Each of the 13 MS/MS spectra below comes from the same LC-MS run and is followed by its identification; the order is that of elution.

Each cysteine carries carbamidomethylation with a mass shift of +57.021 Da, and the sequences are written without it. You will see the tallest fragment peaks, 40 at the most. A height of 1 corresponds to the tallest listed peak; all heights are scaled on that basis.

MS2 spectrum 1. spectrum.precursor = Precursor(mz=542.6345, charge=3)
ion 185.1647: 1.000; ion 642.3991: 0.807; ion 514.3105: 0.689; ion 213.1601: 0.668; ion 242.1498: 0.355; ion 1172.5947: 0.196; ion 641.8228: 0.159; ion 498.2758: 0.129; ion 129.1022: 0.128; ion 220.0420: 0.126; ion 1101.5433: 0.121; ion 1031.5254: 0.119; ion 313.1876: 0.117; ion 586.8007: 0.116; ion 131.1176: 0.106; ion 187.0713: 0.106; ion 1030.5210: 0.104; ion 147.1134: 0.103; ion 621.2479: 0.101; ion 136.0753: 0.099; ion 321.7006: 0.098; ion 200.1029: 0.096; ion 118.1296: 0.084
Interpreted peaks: y1 = 147.1134, y5 = 642.3991, y5++ = 321.7006, y9 = 1030.5210, y11 = 1172.5947, y11++ = 586.8007, b2 = 213.1601, y1-H2O = 129.1022, y5-NH3++ = 313.1876, y12-H2O++ = 641.8228, a2 = 185.1647, internal GE = 187.0713, internal QA = 200.1029, internal IQ = 242.1498, y9 isotope = 1031.5254
Suggested sequence: IVIQAAGESDPERLK
Assignment confidence: 0.90
Also possible: n/a
Formula: C70H120N20O24
Theoretical neutral mass: 1624.8784 Da
Error: +2.0 ppm
Protein match: Protein translocase subunit SecD (secD, A0A0H3C9Q4)

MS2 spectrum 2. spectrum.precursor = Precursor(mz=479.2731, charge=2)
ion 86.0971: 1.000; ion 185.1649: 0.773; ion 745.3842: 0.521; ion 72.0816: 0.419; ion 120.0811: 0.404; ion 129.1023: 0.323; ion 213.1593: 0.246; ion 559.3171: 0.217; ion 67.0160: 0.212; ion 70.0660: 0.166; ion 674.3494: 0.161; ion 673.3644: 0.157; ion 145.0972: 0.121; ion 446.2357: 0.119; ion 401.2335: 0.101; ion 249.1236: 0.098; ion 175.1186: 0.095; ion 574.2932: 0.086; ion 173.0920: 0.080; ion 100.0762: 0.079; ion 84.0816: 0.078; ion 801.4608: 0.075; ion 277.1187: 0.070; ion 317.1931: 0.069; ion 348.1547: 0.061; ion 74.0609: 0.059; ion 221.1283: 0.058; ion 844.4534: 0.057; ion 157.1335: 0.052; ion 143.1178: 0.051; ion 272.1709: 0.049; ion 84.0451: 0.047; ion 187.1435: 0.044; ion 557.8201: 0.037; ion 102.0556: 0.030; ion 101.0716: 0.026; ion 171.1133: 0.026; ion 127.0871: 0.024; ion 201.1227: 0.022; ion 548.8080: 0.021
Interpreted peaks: y1 = 175.1186, y3 = 317.1931, y4 = 446.2357, y5 = 559.3171, y6 = 674.3494, y7 = 745.3842, y8 = 844.4534, b2 = 213.1593, a2 = 185.1649, internal VA-CO = 143.1178, internal VA = 171.1133, imm(V) = 72.0816, imm(E-H2O) = 84.0451, imm(L/I) = 86.0971, imm(E) = 102.0556
Suggested sequence: LVADLEAAR
Assignment confidence: 0.99
Also possible: n/a
Formula: C41H72N12O14
Theoretical neutral mass: 956.5291 Da
Error: +2.7 ppm
Protein match: Uncharacterized protein (CCNA_03357, A0A0H3CD23)

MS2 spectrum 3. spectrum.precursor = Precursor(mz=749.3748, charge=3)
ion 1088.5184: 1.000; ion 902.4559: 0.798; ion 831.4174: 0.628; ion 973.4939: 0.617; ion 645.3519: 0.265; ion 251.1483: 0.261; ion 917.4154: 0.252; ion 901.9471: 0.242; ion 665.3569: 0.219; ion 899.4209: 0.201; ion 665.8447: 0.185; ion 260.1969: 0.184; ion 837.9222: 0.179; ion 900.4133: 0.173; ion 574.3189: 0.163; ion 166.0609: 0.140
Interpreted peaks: y2 = 260.1969, y5 = 574.3189, y6 = 645.3519, y8 = 831.4174, y9 = 902.4559, y10 = 973.4939, y11 = 1088.5184, y13++ = 665.3569, y18++ = 901.9471, b9 = 917.4154, b9-H2O = 899.4209
Suggested sequence: ESVKETGADLKDAAGEAGQELK
Assignment confidence: 0.90
Also possible: n/a
Formula: C93H156N26O38
Theoretical neutral mass: 2245.1074 Da
Error: -2.1 ppm
Protein match: Conserved cell surface protein (CCNA_00282, A0A0H3C471)

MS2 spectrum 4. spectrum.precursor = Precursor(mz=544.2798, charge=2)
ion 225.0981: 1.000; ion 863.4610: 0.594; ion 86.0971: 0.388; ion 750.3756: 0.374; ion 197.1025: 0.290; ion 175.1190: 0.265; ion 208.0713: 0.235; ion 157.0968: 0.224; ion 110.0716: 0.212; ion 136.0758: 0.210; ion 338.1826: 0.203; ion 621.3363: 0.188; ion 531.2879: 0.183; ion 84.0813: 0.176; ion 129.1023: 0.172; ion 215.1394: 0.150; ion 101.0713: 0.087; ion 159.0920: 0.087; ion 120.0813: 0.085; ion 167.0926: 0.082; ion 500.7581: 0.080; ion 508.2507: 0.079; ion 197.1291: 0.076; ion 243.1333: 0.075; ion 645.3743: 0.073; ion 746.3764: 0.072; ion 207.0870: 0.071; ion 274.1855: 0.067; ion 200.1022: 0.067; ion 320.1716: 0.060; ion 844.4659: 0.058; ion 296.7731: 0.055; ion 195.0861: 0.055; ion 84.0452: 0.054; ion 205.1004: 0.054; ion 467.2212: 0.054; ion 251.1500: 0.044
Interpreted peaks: y1 = 175.1190, y4 = 508.2507, y5 = 621.3363, y6 = 750.3756, y7 = 863.4610, y8++ = 500.7581, b2 = 225.0981, b3 = 338.1826, b4 = 467.2212, b2-H2O = 207.0870, b3-H2O = 320.1716, a2 = 197.1025, internal LE-CO = 215.1394, internal LE = 243.1333, internal HL = 251.1500, imm(E-H2O) = 84.0452, imm(L/I) = 86.0971, imm(H) = 110.0716, imm(F) = 120.0813
Suggested sequence: SHLEIFGER
Assignment confidence: 0.99
Also possible: n/a
Formula: C48H74N14O15
Theoretical neutral mass: 1086.5458 Da
Error: -0.7 ppm
Protein match: Dimethylallyltransferase/geranyltranstransferase (CCNA_02150, A0A0H3C9P5)

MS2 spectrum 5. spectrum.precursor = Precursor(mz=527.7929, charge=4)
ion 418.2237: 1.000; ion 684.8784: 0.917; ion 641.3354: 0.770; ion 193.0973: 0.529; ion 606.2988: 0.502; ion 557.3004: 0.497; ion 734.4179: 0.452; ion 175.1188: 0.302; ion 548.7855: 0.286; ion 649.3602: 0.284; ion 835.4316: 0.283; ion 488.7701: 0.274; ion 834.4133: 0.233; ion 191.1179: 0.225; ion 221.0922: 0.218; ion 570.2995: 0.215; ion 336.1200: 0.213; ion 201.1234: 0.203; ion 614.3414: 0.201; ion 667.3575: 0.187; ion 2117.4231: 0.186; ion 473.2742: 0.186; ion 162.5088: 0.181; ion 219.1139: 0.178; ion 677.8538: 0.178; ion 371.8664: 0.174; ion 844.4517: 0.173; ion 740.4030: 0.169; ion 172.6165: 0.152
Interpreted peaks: y1 = 175.1188, y8++ = 488.7701, y9++ = 557.3004, y9+++ = 371.8664, y11++ = 649.3602, y12++ = 684.8784, y13++ = 734.4179, b5 = 570.2995, b6 = 641.3354, b7 = 740.4030, y9-NH3++ = 548.7855, internal IS = 201.1234
Suggested sequence: DRVQAAVAALHYRPNISAR
Assignment confidence: 0.90
Also possible: n/a
Formula: C91H150N32O26
Theoretical neutral mass: 2107.1399 Da
Error: +1.2 ppm
Protein match: LacI-family transcriptional regulator (CCNA_02132, A0A0H3C9V7)

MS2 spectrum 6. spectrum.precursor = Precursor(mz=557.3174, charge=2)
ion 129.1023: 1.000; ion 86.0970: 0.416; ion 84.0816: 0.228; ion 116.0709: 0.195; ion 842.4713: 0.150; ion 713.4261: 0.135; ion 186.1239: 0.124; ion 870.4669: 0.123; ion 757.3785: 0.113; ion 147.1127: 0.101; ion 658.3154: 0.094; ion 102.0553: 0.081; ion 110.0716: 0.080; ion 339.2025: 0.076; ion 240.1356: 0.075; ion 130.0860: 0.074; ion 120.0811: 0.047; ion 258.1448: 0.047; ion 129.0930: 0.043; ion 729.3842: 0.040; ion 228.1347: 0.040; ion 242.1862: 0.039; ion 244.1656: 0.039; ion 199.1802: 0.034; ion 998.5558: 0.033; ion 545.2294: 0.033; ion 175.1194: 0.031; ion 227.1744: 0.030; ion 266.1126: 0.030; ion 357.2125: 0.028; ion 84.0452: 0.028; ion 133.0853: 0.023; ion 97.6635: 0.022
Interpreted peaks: y1 = 116.0709, y2 = 244.1656, b4 = 545.2294, b5 = 658.3154, b6 = 757.3785, b7 = 870.4669, b8 = 998.5558, a3 = 357.2125, a6 = 729.3842, a7 = 842.4713, imm(K-NH3) = 84.0816, imm(L/I) = 86.0970
Suggested sequence: RMPCIVLKP
Assignment confidence: 0.99
Also possible: n/a
Formula: C49H88N14O11S2
Theoretical neutral mass: 1112.6198 Da
Error: +0.4 ppm
Protein match: D-alanyl-D-alanine serine-type carboxypeptidase CrbA (crbA, A0A0H3C8K5)

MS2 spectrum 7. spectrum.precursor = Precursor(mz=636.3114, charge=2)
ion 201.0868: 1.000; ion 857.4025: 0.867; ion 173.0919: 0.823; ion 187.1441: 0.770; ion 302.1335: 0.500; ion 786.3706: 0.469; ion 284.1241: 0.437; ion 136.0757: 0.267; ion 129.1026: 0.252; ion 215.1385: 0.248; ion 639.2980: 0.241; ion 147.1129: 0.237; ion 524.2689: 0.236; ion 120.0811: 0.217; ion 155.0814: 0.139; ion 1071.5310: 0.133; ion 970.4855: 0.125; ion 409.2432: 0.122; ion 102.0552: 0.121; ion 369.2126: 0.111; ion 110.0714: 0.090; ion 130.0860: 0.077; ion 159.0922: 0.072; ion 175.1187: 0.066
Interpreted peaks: y1 = 147.1129, y3 = 409.2432, y4 = 524.2689, y5 = 639.2980, y6 = 786.3706, y7 = 857.4025, y8 = 970.4855, y9 = 1071.5310, b2 = 201.0868, b3 = 302.1335, y1-H2O = 129.1026, y1-NH3 = 130.0860, b3-H2O = 284.1241, a2 = 173.0919, internal TI-CO = 187.1441, internal TI = 215.1385, imm(E) = 102.0552, imm(F) = 120.0811, imm(Y) = 136.0757
Suggested sequence: AETIAFDDYVK
Assignment confidence: 0.99
Also possible: n/a
Formula: C58H86N12O20
Theoretical neutral mass: 1270.6081 Da
Error: +0.1 ppm
Protein match: Ribosome-binding ATPase YchF (ychF, A0A0H3C709)

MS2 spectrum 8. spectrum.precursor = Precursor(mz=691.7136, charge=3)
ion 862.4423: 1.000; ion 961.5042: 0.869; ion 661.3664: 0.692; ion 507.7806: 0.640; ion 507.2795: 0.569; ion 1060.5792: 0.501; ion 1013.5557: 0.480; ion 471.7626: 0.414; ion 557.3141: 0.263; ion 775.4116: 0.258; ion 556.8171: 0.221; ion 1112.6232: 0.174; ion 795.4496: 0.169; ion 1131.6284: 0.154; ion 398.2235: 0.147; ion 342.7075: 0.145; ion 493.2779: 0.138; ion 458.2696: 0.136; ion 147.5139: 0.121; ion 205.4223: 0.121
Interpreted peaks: y5 = 661.3664, y6 = 775.4116, y7 = 862.4423, y8 = 961.5042, y9 = 1060.5792, b7 = 795.4496, b7++ = 398.2235, b8++ = 471.7626, b9 = 1013.5557, b9++ = 507.2795, b10 = 1112.6232, b10++ = 556.8171, b9++ isotope = 507.7806, b10++ isotope = 557.3141
Suggested sequence: KVRPDAQFAVVSNPEFLR
Assignment confidence: 0.90
Also possible: n/a
Formula: C94H149N27O26
Theoretical neutral mass: 2072.1167 Da
Error: +1.1 ppm
Protein match: UDP-glucose 6-dehydrogenase (CCNA_02465, A0A0H3C9U8)

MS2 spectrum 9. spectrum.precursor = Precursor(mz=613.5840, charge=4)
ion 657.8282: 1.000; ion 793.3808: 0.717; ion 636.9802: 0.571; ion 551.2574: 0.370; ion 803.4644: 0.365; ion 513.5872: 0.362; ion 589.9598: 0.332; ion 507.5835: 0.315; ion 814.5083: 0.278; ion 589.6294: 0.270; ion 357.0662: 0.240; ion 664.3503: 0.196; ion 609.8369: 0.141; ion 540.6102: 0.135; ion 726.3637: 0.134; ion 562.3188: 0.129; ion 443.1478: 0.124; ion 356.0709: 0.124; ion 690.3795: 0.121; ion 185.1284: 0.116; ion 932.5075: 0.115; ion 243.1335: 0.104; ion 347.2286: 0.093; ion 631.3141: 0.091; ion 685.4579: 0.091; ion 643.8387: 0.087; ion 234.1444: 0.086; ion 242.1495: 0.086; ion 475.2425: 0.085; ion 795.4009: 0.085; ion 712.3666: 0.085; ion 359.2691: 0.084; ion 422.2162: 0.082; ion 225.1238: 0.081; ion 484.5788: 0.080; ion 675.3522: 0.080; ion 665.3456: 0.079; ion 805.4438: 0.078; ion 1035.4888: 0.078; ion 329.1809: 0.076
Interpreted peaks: y3 = 359.2691, y7 = 685.4579, y8 = 814.5083, b12++ = 657.8282, b13++ = 726.3637, b13+++ = 484.5788, b14+++ = 513.5872, b16+++ = 589.6294, b18+++ = 636.9802, b6-NH3 = 712.3666, b16+++ isotope = 589.9598
Suggested sequence: RITAWTGDRDAAHSVEAAIALVK
Assignment confidence: 0.90
Also possible: n/a
Formula: C107H175N33O33
Theoretical neutral mass: 2450.3030 Da
Error: +1.6 ppm
Protein match: Large ribosomal subunit protein uL1 (rplA, B8H0P3)

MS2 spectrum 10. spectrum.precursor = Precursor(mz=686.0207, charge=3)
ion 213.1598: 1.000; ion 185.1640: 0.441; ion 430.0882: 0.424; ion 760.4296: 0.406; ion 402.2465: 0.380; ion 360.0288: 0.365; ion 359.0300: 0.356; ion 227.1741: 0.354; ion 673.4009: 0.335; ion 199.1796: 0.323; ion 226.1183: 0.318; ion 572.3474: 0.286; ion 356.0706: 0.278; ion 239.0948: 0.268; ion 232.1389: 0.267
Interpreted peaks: y2 = 232.1389, y4 = 402.2465, y6 = 572.3474, y7 = 673.4009, y8 = 760.4296, b2 = 213.1598, a2 = 185.1640, internal LL-CO = 199.1796, internal PQ = 226.1183, internal LL = 227.1741
Suggested sequence: VLLIDADPQGNCSTGLGIGR
Assignment confidence: 0.90
Also possible: n/a
Formula: C86H146N26O30S
Theoretical neutral mass: 2055.0419 Da
Error: -0.8 ppm
Protein match: Chromosome partitioning protein ParA (parA, B8GW31)

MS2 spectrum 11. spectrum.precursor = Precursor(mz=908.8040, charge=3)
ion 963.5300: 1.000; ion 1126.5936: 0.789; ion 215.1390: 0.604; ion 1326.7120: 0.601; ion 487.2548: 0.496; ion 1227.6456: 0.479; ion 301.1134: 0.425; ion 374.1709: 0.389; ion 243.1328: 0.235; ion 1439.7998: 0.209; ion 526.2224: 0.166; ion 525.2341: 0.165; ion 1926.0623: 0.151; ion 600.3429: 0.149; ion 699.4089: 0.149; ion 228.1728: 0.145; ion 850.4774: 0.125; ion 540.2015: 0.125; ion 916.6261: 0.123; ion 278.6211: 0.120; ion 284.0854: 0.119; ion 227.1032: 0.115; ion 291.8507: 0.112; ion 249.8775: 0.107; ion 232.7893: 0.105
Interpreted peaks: y10 = 1126.5936, y11 = 1227.6456, y12 = 1326.7120, y13 = 1439.7998, y15++ = 850.4774, y17 = 1926.0623, y17++ = 963.5300, b2 = 243.1328, b5-H2O = 525.2341, a2 = 215.1390, internal PE = 227.1032, internal AND = 301.1134, internal PEF = 374.1709, internal PEFL = 487.2548, internal PEFLIV = 699.4089
Suggested sequence: EIANDAGQPEFLIVTPGVRPEWSAK
Assignment confidence: 0.90
Also possible: n/a
Formula: C123H190N32O38
Theoretical neutral mass: 2723.3919 Da
Error: -0.6 ppm
Protein match: Orotidine 5'-phosphate decarboxylase (pyrF, B8GXJ5)

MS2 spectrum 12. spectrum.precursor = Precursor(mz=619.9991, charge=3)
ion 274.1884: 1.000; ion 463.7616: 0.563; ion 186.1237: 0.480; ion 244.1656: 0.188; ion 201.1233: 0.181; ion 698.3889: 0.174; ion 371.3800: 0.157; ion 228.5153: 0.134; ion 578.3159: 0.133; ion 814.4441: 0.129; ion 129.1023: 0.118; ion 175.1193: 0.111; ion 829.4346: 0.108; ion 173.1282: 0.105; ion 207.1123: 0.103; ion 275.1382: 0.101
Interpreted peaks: y1 = 175.1193, y2 = 274.1884, y8++ = 463.7616, y12++ = 698.3889, y14++ = 829.4346, b2 = 201.1233, a2 = 173.1282
Suggested sequence: LSFDQLLDGPIRNDVR
Assignment confidence: 0.90
Also possible: n/a
Formula: C81H132N24O26
Theoretical neutral mass: 1856.9745 Da
Error: +0.5 ppm
Protein match: Stomatin/prohibitin-related protein (CCNA_02619, A0A0H3CA87)

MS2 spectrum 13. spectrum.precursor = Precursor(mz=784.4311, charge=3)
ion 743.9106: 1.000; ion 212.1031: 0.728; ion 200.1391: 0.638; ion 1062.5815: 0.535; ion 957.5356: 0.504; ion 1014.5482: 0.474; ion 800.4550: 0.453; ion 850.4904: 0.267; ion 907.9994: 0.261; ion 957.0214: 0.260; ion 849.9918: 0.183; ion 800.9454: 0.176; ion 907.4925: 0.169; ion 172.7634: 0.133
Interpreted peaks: y13++ = 743.9106, y14++ = 800.4550, y15++ = 849.9918, y16++ = 907.4925, y17++ = 957.0214, y19++ = 1062.5815, a2 = 200.1391, internal PN = 212.1031, y15++ isotope = 850.4904, y16++ isotope = 907.9994
Suggested sequence: NIPNVDVLPNAGLNVYDVLRR
Assignment confidence: 0.90
Also possible: n/a
Formula: C104H171N31O31
Theoretical neutral mass: 2350.2757 Da
Error: -1.8 ppm
Protein match: Large ribosomal subunit protein uL4 (rplD, B8H4D5)

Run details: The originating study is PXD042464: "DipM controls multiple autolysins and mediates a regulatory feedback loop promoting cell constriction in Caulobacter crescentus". Sample origin: Caulobacter vibrioides. Sample conditions: strain: NA1000 derivative; material: cells; extract: anti-FLAG co-immunoprecipitation after formaldehyde crosslinking. Proteolysis: trypsin. Run on Q Exactive Plus, fragmented with HCD.